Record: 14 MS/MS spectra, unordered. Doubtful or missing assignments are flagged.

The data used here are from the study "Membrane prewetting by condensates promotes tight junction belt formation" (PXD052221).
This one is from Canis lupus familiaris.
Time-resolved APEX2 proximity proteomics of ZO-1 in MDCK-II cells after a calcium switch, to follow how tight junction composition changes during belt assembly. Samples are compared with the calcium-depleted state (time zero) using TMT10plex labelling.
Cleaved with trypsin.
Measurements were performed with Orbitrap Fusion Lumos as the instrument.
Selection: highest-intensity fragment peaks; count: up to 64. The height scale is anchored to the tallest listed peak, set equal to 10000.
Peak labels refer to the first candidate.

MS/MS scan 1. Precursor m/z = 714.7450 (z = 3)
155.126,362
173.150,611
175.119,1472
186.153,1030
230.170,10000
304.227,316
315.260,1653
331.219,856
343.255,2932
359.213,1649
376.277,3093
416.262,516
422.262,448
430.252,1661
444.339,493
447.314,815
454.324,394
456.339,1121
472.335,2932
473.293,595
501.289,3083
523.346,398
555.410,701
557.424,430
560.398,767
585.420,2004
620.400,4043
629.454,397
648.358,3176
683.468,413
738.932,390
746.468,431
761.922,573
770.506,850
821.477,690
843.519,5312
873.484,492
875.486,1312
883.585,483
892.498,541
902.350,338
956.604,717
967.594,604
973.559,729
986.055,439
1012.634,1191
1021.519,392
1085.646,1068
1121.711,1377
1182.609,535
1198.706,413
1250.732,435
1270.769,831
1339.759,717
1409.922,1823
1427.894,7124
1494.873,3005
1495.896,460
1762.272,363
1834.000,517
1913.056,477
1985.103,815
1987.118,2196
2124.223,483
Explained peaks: whole tag (230.17) | y3 (620.40) | b4 (648.36) | y1 (376.28) | b3 (501.29) | y9 (1494.87) | b2 (430.25) | b1 (359.21) | y6 (1121.71) | internal PFESGK[TMT6plex] (875.49) | a1 (331.22) | y10++ (821.48) | a3 (473.29) | b10++ (761.92) | y2 (523.35) | b7 (1021.52) | y9-H2O++ (738.93)
Candidate peptides:
#1 [TMT6plex]-Q[Deamidated]AAFPFESGK[TMT6plex]PFK[TMT6plex] 99%
Formula: C94[13C]12H159N18[15N]3O25 | Measured neutral mass: 2141.213 Da | Residues the ladder does not order: P5-E7, S8-K10

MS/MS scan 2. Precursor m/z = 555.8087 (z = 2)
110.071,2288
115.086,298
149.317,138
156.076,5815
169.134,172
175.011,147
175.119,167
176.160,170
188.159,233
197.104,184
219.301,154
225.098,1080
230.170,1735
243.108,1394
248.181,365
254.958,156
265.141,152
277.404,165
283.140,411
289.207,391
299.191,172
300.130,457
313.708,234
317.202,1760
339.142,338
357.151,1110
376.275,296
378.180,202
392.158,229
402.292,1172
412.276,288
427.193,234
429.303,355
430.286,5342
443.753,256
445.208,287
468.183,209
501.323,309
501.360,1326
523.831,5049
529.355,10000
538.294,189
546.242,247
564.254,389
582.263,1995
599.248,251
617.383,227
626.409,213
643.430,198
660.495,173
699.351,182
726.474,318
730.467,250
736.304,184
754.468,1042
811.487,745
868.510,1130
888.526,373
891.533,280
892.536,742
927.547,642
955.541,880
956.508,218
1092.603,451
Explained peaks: b3 (529.36) | y1 (156.08) | b2 (430.29) | imm H (110.07) | y6 (582.26) | b1 (317.20) | whole tag (230.17) | y2 (243.11) | a3 (501.36) | a2 (402.29) | b7 (868.51) | y4 (357.15) | y2-H2O (225.10) | b5 (754.47) | b8 (955.54) | b6 (811.49) | a8 (927.55) | y3 (300.13) | internal PQG (283.14) | a1 (289.21) | y6-H2O (564.25) | y4-H2O (339.14) | a5 (726.47) | b2-H2O (412.28) | internal PQGGS (427.19) | b4 (626.41) | y5-NH3 (468.18)
Candidate peptides:
#1 [TMT6plex]-SIVPQGGSH 99%
Formula: C45[13C]4H80N13[15N]O15 | Measured neutral mass: 1109.603 Da | Residues the ladder does not order: none

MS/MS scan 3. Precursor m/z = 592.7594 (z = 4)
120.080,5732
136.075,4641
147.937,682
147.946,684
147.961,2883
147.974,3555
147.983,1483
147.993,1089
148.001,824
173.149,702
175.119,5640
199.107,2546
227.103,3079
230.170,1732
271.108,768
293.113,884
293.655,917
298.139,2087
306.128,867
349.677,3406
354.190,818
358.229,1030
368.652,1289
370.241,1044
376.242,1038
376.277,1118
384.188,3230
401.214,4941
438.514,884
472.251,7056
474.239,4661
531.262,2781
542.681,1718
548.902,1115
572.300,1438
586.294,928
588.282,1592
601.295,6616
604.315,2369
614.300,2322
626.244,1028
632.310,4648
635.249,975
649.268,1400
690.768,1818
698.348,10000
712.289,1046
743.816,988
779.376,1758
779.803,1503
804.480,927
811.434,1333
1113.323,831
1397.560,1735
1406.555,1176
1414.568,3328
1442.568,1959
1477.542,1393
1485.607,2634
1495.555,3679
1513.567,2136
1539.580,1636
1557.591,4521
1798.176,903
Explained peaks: y6 (698.35) | y4 (472.25) | y5 (601.30) | imm F (120.08) | y1 (175.12) | y3 (401.21) | b2 (474.24) | b4 (632.31) | imm Y (136.08) | b11 (1557.59) | y6++ (349.68) | a10 (1414.57) | y3-NH3 (384.19) | internal PE (227.10) | b3 (531.26) | internal PE-CO (199.11) | a4 (604.32) | b4-H2O (614.30) | internal PEA (298.14) | b10 (1442.57) | b5 (779.38) | whole tag (230.17) | b11-H2O (1539.58) | y11++ (649.27) | y7 (811.43) | internal YE (293.11)
Candidate peptides:
#1 [TMT6plex]-EDGTFYEFGEDIPEAPER plus a calcium ion in place of two protons (+37.947 Da), site not determined 90%
Measured neutral mass: 2367.008 Da

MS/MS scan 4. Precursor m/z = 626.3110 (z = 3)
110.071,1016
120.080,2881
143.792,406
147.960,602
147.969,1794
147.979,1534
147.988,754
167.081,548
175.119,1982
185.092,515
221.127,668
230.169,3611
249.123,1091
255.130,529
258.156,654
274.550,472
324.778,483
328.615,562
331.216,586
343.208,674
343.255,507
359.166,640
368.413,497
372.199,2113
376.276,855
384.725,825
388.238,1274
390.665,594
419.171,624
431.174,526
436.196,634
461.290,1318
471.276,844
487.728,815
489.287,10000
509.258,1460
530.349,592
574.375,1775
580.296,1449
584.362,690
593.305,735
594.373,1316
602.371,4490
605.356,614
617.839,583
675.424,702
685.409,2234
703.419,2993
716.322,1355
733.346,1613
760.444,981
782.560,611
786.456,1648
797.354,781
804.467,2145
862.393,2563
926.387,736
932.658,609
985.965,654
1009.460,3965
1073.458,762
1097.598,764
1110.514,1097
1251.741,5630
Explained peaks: b3 (489.29) | b4 (602.37) | y8-CH4SO (1009.46) | whole tag (230.17) | b5 (703.42) | imm F (120.08) | y7-CH4SO (862.39) | b5-H2O (685.41) | b6 (804.47) | y3-CH4SO (372.20) | y1 (175.12) | a4 (574.38) | b6-H2O (786.46) | y6-CH4SO (733.35) | y4-CH4SO (509.26) | y5-CH4SO (580.30) | a3 (461.29) | b2 (388.24) | y9-CH4SO (1110.51) | internal TF (249.12) | imm H (110.07) | b3-H2O (471.28) | y6 (797.35) | y8 (1073.46) | y7 (926.39) | a5 (675.42) | b4-H2O (584.36) | internal TF-CO (221.13) | y2-CH4SO (258.16) | y3 (436.20) | y3-NH3 (419.17) | y6-NH3++ (390.67) | b1 (331.22)
Candidate peptides:
#1 [TMT6plex]-TGTITTFEH[Oxidation]AHNM[Oxidation]R 35%
#2 [TMT6plex]-TGTITTFEHAH[Oxidation]NM[Oxidation]R 35%
The doubt is over which residue is modified.
Measured neutral mass: 1875.911 Da

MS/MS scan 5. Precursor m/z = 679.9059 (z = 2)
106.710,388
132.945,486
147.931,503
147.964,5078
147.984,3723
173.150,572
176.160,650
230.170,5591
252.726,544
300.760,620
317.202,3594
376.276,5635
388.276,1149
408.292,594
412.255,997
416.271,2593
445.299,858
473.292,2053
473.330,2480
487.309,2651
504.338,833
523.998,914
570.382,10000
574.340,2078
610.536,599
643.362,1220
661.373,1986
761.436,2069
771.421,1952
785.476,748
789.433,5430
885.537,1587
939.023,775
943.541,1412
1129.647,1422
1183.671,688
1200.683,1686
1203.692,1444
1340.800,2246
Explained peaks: y3 (570.38) | y1 (376.28) | whole tag (230.17) | b6 (789.43) | b1 (317.20) | b3 (487.31) | b2 (416.27) | y2 (473.33) | b4 (574.34) | a6 (761.44) | b5 (661.37) | b6-H2O (771.42) | y7 (943.54) | b5-H2O (643.36) | a2 (388.28) | y5 (785.48)
Candidate peptides:
#1 [TMT6plex]-SVASSQPPK[TMT6plex] 99%
Formula: C54[13C]8H105N13[15N]2O18 | Measured neutral mass: 1357.797 Da | Residues the ladder does not order: none

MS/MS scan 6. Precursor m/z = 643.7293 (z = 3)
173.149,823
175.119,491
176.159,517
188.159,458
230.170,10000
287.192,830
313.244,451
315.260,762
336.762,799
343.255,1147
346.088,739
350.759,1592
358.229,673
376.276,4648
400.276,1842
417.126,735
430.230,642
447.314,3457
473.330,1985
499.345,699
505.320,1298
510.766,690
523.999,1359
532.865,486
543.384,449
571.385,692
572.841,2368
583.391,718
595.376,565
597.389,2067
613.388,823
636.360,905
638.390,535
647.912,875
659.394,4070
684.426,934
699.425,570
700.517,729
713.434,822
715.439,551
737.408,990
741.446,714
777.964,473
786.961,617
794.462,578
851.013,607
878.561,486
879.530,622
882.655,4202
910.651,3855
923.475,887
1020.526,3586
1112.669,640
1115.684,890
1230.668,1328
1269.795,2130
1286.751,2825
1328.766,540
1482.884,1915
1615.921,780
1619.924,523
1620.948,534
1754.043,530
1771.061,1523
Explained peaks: whole tag (230.17) | y1 (376.28) | y4 (659.39) | y2 (447.31) | b8 (1269.80) | b2 (400.28) | b5 (684.43) | b1 (287.19) | b4 (613.39) | b10++ (741.45) | b3 (499.35) | b4-H2O (595.38)
Candidate peptides:
#1 [TMT6plex]-GIVNAIK[TMT6plex]DPDAK[TMT6plex] picked at isotope +1 99%
Formula: C78[13C]12H153N18[15N]3O24 | Measured neutral mass: 1928.166 Da (M+1 peak) | Residues the ladder does not order: I6-D8, P9-D10

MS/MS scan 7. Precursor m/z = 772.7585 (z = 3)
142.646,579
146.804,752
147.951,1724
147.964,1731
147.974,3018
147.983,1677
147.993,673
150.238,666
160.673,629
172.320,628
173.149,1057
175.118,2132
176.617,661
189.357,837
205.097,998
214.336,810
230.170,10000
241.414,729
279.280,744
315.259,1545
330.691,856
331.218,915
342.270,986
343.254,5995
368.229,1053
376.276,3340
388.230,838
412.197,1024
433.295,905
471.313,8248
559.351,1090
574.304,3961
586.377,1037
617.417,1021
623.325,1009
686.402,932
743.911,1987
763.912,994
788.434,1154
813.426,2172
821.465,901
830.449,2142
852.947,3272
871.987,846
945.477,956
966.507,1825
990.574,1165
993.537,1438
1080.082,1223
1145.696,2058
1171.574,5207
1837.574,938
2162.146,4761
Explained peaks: whole tag (230.17) | y9 (1171.57) | b3 (574.30) | b10++ (852.95) | y6-NH3 (813.43) | y6 (830.45) | y1 (175.12) | b6 (1145.70) | b9++ (743.91) | b12++ (966.51) | y14++ (993.54) | b5 (788.43) | y3-NH3 (368.23) | y7 (945.48) | b8++ (686.40) | b1 (331.22) | y11++ (821.47) | y12++ (871.99)
Candidate peptides:
#1 [TMT6plex]-TQDTLK[TMT6plex]PEDW[Dioxidation]VQPLR 90%
Formula: C97[13C]8H168N24[15N]2O32 | Measured neutral mass: 2315.254 Da | Residues the ladder does not order: Q2-D3, P7-E8, V11-Q12, P13-L14

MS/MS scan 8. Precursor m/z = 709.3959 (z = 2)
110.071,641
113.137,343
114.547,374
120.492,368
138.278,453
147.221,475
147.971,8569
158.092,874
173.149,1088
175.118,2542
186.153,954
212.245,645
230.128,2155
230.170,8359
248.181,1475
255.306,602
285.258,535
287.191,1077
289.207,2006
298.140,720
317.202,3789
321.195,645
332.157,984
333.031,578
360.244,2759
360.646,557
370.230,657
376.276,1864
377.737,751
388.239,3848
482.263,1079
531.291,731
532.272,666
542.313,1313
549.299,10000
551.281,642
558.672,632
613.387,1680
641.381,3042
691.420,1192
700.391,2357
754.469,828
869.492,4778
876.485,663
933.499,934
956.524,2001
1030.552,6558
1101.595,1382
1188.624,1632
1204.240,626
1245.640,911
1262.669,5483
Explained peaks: y5 (549.30) | whole tag (230.17) | y10 (1030.55) | b7 (869.49) | b2 (388.24) | b1 (317.20) | b5 (641.38) | a2 (360.24) | y1 (175.12) | prec-H2O++ (700.39) | a1 (289.21) | b8 (956.52) | a5 (613.39) | y11 (1101.60) | b4 (542.31) | internal PGVLD (482.26) | y3-NH3 (332.16) | y9 (933.50) | y1-NH3 (158.09) | b6 (754.47) | y5-H2O (531.29) | y5-NH3 (532.27) | y8 (876.49) | b2-H2O (370.23)
Candidate peptides:
#1 [TMT6plex]-SAPGVLDSISSR 99%
Formula: C57[13C]4H105N16[15N]O21 | Measured neutral mass: 1416.777 Da | Residues the ladder does not order: I9-S11

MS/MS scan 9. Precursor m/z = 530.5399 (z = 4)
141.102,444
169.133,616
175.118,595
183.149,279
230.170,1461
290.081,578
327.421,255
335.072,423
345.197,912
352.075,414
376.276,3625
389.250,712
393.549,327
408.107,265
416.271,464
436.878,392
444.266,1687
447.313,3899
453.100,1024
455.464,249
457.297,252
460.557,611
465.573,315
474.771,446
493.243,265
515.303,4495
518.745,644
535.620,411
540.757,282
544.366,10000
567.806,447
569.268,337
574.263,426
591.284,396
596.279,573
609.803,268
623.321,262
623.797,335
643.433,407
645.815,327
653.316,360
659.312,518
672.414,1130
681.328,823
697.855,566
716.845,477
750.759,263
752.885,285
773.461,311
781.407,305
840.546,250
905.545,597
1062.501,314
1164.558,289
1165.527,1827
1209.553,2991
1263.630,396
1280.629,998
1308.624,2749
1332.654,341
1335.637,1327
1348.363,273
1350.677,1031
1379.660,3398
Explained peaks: y3 (544.37) | b3 (515.30) | y2 (447.31) | y1 (376.28) | b11 (1379.66) | b9 (1209.55) | b10 (1308.62) | b2 (444.27) | whole tag (230.17) | a10 (1280.63) | b1 (345.20) | y11++ (697.86) | a2 (416.27) | y4 (643.43) | b8-H2O (1062.50)
Candidate peptides:
#1 [TMT6plex]-DVAPLSETEVAPVPAK[TMT6plex] + a calcium ion in place of two protons (+37.947 Da) (site open) 90%
Measured neutral mass: 2118.130 Da

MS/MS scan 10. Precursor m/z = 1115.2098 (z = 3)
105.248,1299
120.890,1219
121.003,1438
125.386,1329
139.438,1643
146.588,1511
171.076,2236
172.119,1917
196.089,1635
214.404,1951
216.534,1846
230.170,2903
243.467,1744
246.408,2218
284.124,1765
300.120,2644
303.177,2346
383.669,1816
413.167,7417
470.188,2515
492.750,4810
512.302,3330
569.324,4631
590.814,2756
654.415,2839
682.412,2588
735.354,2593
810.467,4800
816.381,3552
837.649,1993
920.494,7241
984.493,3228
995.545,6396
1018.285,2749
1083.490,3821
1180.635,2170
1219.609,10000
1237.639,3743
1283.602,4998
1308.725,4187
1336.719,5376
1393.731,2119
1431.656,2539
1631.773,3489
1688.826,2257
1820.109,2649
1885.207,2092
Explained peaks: no assignments
Candidate peptides: unknown
Measured neutral mass: 3342.608 Da

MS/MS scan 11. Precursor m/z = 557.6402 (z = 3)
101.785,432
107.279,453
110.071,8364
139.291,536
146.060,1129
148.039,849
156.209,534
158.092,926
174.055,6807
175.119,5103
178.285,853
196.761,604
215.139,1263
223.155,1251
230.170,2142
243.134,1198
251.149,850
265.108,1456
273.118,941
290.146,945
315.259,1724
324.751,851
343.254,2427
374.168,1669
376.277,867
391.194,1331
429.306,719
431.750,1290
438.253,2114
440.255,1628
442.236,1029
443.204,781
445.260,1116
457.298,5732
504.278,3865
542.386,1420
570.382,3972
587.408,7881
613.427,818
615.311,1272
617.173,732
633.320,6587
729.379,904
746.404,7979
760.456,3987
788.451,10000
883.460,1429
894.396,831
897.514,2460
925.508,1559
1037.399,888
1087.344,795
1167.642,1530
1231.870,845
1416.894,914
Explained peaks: b4 (788.45) | imm H (110.07) | y6 (746.40) | y5 (633.32) | b2 (457.30) | y1 (175.12) | a4 (760.46) | b3 (570.38) | y4 (504.28) | a5 (897.51) | b1 (343.25) | whole tag (230.17) | a1 (315.26) | y3-NH3 (374.17) | b5 (925.51) | b7 (1167.64) | y7 (883.46) | a3 (542.39) | y3 (391.19) | y5-H2O (615.31) | internal IT (215.14) | internal HL-CO (223.16) | internal LE (243.13) | y7++ (442.24) | y2 (290.15) | y2-NH3 (273.12) | y1-NH3 (158.09) | y6-NH3 (729.38) | internal HL (251.15) | a2 (429.31)
Candidate peptides:
#1 [TMT6plex]-INLW[Dioxidation]HLEITDR 90%
Formula: C72[13C]4H120N19[15N]O22 | Measured neutral mass: 1669.899 Da | Residues the ladder does not order: none

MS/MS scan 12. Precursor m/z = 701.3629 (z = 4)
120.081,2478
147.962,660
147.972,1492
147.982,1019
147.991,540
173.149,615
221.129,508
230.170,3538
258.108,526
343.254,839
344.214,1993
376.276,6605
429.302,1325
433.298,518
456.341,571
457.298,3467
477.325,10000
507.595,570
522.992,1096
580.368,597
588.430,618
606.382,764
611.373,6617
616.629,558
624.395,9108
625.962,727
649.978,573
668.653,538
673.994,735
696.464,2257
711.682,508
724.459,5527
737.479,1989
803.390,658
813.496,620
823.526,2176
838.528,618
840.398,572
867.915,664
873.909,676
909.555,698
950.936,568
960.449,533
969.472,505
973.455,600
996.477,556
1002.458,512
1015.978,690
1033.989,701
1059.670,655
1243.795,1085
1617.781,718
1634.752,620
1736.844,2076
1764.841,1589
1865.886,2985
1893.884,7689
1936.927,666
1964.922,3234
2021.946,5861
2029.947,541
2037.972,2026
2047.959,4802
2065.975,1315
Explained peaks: y2 (477.33) | y3 (624.40) | b15 (1893.88) | b4 (611.37) | y1 (376.28) | b5 (724.46) | b17-H2O (2047.96) | whole tag (230.17) | b2 (457.30) | b16 (1964.92) | a15 (1865.89) | imm F (120.08) | a5 (696.46) | b6 (823.53) | a14 (1736.84) | a17 (2037.97) | b1 (344.21) | y4 (737.48) | b14 (1764.84) | a2 (429.30) | b17 (2065.98) | y3-H2O (606.38) | b13-H2O (1617.78) | a16 (1936.93) | y5 (838.53)
Candidate peptides:
#1 [TMT6plex]-NLPGLVQEGEPFSEEATLFTK[TMT6plex] plus a calcium ion in place of two protons (+37.947 Da), site not determined 90%
Measured neutral mass: 2801.422 Da

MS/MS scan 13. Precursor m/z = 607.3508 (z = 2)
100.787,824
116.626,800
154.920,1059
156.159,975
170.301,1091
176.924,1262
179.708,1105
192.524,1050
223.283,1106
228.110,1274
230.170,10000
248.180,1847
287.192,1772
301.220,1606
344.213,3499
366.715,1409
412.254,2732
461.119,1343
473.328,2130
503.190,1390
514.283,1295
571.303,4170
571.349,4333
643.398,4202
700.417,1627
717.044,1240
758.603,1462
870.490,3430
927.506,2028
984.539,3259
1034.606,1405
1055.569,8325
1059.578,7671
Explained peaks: whole tag (230.17) | y4 (643.40) | b5 (571.30) | b2 (344.21) | y7 (870.49) | y2 (473.33) | y8 (927.51) | b1 (287.19) | y5 (700.42) | b4 (514.28)
Candidate peptides:
#1 [TMT6plex]-GGP[Oxidation]GGP[Oxidation]GPK[TMT6plex] 70%
Measured neutral mass: 1212.687 Da

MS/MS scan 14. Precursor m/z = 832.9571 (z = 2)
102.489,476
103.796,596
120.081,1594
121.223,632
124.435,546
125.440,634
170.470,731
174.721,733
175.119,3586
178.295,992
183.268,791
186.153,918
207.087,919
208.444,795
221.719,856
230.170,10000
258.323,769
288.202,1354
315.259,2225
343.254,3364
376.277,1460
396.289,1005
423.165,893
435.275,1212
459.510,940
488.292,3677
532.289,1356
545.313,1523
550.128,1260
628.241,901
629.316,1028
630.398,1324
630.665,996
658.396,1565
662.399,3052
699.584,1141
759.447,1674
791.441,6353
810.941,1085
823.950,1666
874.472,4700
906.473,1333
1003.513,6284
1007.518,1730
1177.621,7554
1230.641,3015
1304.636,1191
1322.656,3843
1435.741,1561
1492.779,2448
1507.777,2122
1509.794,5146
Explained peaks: no assignments
Candidate peptides: unidentified
Measured neutral mass: 1663.900 Da